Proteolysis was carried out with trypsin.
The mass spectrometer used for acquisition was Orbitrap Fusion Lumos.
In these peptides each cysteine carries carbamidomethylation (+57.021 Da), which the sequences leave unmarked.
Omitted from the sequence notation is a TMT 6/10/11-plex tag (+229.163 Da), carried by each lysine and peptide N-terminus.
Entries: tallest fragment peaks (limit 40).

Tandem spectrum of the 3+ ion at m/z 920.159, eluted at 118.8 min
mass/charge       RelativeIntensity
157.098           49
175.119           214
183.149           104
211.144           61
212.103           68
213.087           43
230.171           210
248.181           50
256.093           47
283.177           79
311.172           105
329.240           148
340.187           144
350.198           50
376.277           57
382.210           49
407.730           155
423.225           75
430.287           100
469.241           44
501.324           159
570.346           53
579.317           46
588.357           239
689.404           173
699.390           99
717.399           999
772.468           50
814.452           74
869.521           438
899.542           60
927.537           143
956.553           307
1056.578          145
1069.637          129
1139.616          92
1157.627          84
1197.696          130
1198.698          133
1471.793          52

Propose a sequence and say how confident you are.
* VTASEPLETMGSEGALSPGGVASLLR (99%)

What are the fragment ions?
157.098 (internal GV), 175.119 (y1), 183.149 (internal PL-CO), 211.144 (internal PL), 212.103 (internal PGG), 230.171 (whole tag), 311.172 (internal PGGV), 329.240 (b1), 340.187 (internal EPL), 382.210 (internal PGGVA), 430.287 (b2), 469.241 (internal PGGVAS), 501.324 (b3), 570.346 (b4-H2O), 588.357 (b4), 689.404 (a5), 699.390 (b5-H2O), 717.399 (b5), 772.468 (y8), 814.452 (b6), 869.521 (y9), 899.542 (a7), 927.537 (b7), 956.553 (y10), 1056.578 (b8), 1069.637 (y11), 1139.616 (b9-H2O), 1157.627 (b9), 1197.696 (y13), 1198.698 (y13 isotope)

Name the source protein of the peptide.
Complement C4-B (C4b, P01029), residues 976 to 1001.

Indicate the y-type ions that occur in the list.
y1, y8, y9, y10, y11 and y13.

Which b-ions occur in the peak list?
b1, b2, b3, b4, b5, b6, b7, b8 and b9.